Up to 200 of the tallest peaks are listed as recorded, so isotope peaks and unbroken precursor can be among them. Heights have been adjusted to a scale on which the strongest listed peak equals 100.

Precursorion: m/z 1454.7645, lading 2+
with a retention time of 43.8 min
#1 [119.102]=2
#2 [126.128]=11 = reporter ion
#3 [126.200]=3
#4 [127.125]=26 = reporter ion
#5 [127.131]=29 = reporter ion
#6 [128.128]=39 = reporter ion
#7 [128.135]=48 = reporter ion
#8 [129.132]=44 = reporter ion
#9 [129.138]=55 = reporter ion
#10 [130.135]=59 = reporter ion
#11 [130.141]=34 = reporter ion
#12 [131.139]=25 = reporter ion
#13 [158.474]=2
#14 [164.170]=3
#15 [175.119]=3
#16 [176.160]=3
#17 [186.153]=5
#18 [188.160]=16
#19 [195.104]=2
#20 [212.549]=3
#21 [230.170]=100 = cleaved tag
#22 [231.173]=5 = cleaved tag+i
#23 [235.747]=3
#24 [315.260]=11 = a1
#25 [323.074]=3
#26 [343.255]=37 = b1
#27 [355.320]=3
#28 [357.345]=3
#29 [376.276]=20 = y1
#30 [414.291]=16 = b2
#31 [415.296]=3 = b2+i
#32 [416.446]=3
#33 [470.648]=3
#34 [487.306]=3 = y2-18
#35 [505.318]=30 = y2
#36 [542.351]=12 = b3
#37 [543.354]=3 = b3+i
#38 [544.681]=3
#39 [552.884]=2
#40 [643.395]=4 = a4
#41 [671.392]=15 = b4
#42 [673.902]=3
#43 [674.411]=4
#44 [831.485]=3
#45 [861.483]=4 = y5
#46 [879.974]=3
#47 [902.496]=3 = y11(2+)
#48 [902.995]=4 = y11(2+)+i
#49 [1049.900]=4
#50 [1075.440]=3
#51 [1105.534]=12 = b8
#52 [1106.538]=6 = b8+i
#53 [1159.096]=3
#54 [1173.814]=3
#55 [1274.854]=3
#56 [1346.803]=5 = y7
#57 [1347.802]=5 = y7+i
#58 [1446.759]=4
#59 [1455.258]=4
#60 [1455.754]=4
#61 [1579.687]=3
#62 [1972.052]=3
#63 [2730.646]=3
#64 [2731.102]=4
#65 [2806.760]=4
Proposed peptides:
- (tmt)-LAQESTMDVENDK(tmt)QQLDEK(tmt) - 0.99
Mass error: +1.4 ppm | Cleavages seen: 9 of 18 | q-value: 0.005 | Source protein: Myosin-1 (Myh1, Q5SX40) | Location: 1068-1086 | Taxon: Mus musculus | Neutral mass: 2907.514 Da

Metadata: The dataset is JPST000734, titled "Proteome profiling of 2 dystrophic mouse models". Material from Mus musculus was analysed. Conditions of this sample: strain: C57BL/6 background; material: tibialis anterior muscle; health: mixed: healthy and Duchenne muscular dystrophy models; time: 16 weeks of age; multiplexed genotypes: wild type, mdx, mdx52 (3 mice each); fraction: IEF fraction 24. Digestion protease: trypsin. The fragmentation method was HCD, and the measurements were made on Q Exactive.